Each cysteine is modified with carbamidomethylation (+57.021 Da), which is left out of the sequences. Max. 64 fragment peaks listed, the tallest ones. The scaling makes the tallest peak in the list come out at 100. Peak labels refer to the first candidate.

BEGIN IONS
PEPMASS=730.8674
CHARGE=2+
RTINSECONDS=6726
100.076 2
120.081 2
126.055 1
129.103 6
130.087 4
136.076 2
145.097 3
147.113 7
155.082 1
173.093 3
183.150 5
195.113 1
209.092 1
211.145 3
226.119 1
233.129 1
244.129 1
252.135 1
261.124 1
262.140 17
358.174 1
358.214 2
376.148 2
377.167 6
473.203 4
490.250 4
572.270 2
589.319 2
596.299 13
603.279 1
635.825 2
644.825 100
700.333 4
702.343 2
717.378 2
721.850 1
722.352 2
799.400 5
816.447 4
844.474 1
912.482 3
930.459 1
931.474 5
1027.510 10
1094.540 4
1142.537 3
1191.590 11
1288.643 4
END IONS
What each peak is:
644.825 → y11++
262.140 → y2
596.299 → y10++
1191.590 → y10
147.113 → y1
377.167 → y3
129.103 → y1-H2O
931.474 → y8
1288.643 → y11
473.203 → internal PPYD
700.333 → internal PPYDVQ
1094.540 → y9
130.087 → y1-NH3
816.447 → y7
490.250 → y4
145.097 → a2
173.093 → b2
722.352 → precursor-NH3++
589.319 → y5
572.270 → internal PPYDV
136.076 → immonium Y
702.343 → internal PYDVQV
717.378 → y6
376.148 → internal PYD
635.825 → y11-H2O++
233.129 → internal PY-CO
358.174 → internal PPY
252.135 → b3-H2O
244.129 → y2-H2O
603.279 → internal PYDVQ
195.113 → internal PP
155.082 → b2-H2O
261.124 → internal PY
First choice: ATPPYDVQVIDDK
Estimated confidence: confident, 99%
Modified residues: none
Theoretical neutral mass: 1459.7195 Da
Error: +0.5 ppm
Intensity explained: 84%
Bond coverage: 11 of 12
From protein: Acyl-coenzyme A synthetase ACSM1, mitochondrial (ACSM1, Q08AH1)
Location: 392-404
Organism: Homo sapiens

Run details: The biological source of the sample is Homo sapiens. Recorded for this sample: method: Q Exactive, LC-MS/MS. The enzyme used for digestion was trypsin. Method used for fragmentation: HCD.